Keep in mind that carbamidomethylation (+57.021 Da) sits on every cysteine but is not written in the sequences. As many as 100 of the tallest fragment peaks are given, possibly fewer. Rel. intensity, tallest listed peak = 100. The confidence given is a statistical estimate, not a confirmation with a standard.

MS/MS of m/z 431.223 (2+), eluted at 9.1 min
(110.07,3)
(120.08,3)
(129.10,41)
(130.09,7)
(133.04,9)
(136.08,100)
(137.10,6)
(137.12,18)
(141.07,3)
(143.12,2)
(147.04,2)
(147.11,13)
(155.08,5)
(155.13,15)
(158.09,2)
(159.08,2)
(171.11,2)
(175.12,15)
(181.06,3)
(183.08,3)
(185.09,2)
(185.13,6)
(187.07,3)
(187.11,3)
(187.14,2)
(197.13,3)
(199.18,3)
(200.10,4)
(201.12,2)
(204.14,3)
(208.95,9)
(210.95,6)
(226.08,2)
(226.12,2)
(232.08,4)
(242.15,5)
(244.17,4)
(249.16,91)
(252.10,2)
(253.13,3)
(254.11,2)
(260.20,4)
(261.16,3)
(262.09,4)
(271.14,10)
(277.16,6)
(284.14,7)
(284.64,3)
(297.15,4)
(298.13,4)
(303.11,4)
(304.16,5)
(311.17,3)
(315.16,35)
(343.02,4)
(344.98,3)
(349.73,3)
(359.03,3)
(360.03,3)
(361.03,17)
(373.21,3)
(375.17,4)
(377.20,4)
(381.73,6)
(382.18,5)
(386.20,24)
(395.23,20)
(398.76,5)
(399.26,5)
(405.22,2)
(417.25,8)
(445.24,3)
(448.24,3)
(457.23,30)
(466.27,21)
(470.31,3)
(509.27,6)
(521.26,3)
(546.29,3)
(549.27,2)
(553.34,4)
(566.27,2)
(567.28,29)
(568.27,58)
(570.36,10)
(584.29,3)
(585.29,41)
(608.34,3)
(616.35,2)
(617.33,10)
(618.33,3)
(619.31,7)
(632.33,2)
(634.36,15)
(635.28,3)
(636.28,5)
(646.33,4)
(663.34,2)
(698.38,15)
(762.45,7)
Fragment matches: Imm-C(cam) (133.04) | Imm-Y (136.08) | y1-H2O (137.12) | y1 (155.13) | int(QA) (200.10) | int(AC) (232.08) | int(IQ) (242.15) | a2 (249.16) | int(QAA) (271.14) | b2 (277.16) | y2-H2O (297.15) | y2-NH3 (298.13) | int(AAC) (303.11) | y2 (315.16) | y3 (386.20) | b3 (405.22) | y4 (457.23) | y5-NH3 (568.27) | y5 (585.29) | y6 (698.38)
Putative peptide: YIQAACK[Label:13C(6)15N(2)]
Estimated probability: 99%
PTMs: a heavy SILAC label on K7 | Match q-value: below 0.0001 | Measured neutral mass: 860.431 Da

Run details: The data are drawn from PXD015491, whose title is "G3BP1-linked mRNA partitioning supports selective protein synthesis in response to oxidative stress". Sample source (organism): Homo sapiens. Recorded for this sample: strain: PC-3; material: cells; extract: streptavidin pull-down of APEX-biotinylated proteins; silac mix: light empty-vector APEX control and heavy APEX-G3BP1. Proteolytic enzyme: trypsin. Fragmentation: HCD; instrument: Orbitrap Fusion Lumos.